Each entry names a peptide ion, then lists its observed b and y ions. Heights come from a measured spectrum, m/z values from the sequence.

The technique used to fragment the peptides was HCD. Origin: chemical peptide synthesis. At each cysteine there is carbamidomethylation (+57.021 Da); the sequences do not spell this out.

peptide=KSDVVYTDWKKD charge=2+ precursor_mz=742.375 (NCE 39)
[216.134,14] "b2"
[262.140,100] "y2"
[331.161,39] "b3"
[390.235,39] "y3"
[430.230,29] "b4"
[529.298,18] "b5"
[576.314,21] "y4"
[691.341,4] "y5"
[692.361,7] "b6"
[792.389,7] "y6"
[793.409,7] "b7"
[908.436,14] "b8"
[955.452,7] "y7"
[1054.520,7] "y8"

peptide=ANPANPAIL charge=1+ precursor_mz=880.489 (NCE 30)
[186.087,9] "b2"
[245.186,9] "y2"
[283.140,100] "b3"
[354.177,19] "b4"
[413.276,38] "y4"
[468.220,17] "b5"
[527.319,6] "y5"
[636.310,7] "b7"
[695.409,12] "y7"
[749.394,12] "b8"

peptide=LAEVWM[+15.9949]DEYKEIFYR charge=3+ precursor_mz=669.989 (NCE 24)
[185.128,35] "b2"
[243.129,1] "y3++"
[314.171,24] "b3"
[413.239,8] "b4"
[485.251,6] "y3"
[509.771,3] "y7++"
[598.335,2] "y4"
[631.806,6] "y9++"
[705.324,15] "y10++"
[705.816,11] "b11++"
[727.377,4] "y5"
[798.364,80] "y11++"
[847.898,48] "y12++"
[912.419,100] "y13++"
[947.938,44] "y14++"
[1262.605,1] "y9"

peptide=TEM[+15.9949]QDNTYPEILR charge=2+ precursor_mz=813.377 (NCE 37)
[175.119,29] "y1"
[231.098,18] "b2"
[288.203,15] "y2"
[378.133,7] "b3"
[401.287,18] "y3"
[530.330,7] "y4"
[621.218,3] "b5"
[627.382,100] "y5"
[790.446,34] "y6"
[891.493,25] "y7"
[1005.536,36] "y8"
[1120.563,28] "y9"
[1248.622,21] "y10"

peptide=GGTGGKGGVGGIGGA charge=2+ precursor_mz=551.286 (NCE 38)
[115.050,57] "b2"
[147.076,66] "y2"
[204.098,78] "y3"
[216.098,9] "b3"
[273.119,4] "b4"
[317.182,8] "y4"
[330.141,5] "b5"
[364.688,2] "b10++"
[393.199,2] "b11++"
[431.225,2] "y6"
[458.236,15] "b6"
[478.251,2] "b13++"
[515.257,15] "b7"
[530.293,2] "y7"
[572.279,17] "b8"
[671.347,25] "b9"
[728.369,15] "b10"
[772.431,3] "y10"
[785.390,100] "b11"
[829.453,5] "y11"
[886.474,12] "y12"
[898.474,17] "b12"
[955.496,5] "b13"
[987.522,5] "y13"

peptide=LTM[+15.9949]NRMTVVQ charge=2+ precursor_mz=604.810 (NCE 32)
[147.076,100] "y1"
[215.139,6] "b2"
[246.145,40] "y2"
[316.663,2] "b5++"
[345.213,1] "y3"
[432.707,15] "b7++"
[482.241,4] "b8++"
[632.318,5] "b5"
[763.359,4] "b6"
[847.445,8] "y7"
[864.407,24] "b7"
[963.475,55] "b8"
[994.481,12] "y8"
[1062.543,32] "b9"
[1095.529,2] "y9"

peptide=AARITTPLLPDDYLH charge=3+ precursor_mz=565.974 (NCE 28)
[156.077,15] "y1"
[269.161,7] "y2"
[307.685,1] "b6++"
[356.211,26] "b7++"
[380.169,98] "y6++"
[412.753,13] "b8++"
[432.224,3] "y3"
[436.711,10] "y7++"
[469.295,9] "b9++"
[513.314,2] "b5"
[541.779,5] "y9++"
[547.251,6] "y4"
[614.362,19] "b6"
[662.278,8] "y5"
[759.331,100] "y6"
[824.499,79] "b8"
[872.415,9] "y7"
[937.583,31] "b9"
[985.499,1] "y8"